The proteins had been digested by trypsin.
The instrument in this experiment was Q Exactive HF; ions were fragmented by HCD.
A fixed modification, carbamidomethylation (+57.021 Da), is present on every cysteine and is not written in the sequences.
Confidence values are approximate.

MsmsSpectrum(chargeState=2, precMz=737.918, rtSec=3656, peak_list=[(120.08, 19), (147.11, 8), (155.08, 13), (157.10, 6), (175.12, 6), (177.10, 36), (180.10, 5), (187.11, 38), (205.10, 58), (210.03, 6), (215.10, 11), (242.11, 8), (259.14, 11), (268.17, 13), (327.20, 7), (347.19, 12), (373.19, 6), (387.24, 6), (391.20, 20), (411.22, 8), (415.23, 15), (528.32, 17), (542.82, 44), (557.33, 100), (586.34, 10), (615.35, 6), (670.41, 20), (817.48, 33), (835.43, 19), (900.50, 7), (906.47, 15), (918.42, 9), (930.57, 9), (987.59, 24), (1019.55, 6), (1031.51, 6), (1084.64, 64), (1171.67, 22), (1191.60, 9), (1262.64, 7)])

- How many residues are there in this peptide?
  Number of residues: 14.

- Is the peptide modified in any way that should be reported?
  No.

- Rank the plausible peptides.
  - GFVSPGLFIPIAEK (99%)

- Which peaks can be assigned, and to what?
  m/z 120.08: imm(F)
m/z 147.11: y1
m/z 155.08: int PG
m/z 177.10: a2
m/z 187.11: int VS
m/z 205.10: b2
m/z 242.11: int SPG
m/z 268.17: int PGL
m/z 347.19: y3
m/z 373.19: b4-H2O
m/z 391.20: b4
m/z 411.22: int PIAE
m/z 415.23: int PGLF
m/z 528.32: int PGLFI
m/z 542.82: y10(2+)
m/z 557.33: y5
m/z 586.34: y11(2+)
m/z 670.41: y6
m/z 817.48: y7
m/z 900.50: b9-H2O
m/z 930.57: y8
m/z 987.59: y9
m/z 1084.64: y10
m/z 1171.67: y11
Likely interfering peptide: DVAGDLAGEVLFDR [z=2] - y1 175.12, b2 215.10, y7 835.43, y8 906.47, y9 1019.55, y11 1191.60, y12 1262.64